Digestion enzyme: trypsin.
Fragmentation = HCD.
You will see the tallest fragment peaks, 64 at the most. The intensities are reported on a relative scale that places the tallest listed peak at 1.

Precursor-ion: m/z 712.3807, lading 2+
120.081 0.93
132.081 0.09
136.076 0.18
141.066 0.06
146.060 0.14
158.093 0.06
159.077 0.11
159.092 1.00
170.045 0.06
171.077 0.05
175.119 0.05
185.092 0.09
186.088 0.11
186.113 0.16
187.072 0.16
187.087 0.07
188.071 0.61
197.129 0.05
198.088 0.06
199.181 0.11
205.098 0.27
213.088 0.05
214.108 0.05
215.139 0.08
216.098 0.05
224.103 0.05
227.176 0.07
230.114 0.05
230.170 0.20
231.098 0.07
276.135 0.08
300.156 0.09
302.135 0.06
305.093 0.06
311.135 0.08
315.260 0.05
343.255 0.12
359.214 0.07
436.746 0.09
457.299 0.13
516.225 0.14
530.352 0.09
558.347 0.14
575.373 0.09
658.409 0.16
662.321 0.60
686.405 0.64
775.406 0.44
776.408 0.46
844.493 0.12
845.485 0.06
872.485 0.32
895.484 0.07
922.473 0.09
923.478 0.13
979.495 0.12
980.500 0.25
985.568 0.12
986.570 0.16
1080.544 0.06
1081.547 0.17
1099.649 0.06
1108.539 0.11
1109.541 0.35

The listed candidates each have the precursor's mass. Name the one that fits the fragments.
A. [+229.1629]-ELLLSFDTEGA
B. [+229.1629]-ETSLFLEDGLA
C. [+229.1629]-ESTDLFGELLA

(C)
The counts of b and y ions that match are 1 for A, 1 for B and 6 for C.

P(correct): 0.98
Peak identities:
359.214: b1
662.321: b4
775.406: b5
922.473: b6
979.495: b7
1108.539: b8
1080.544: a8
300.156: GEL internal
120.081: imm F
230.170: whole tag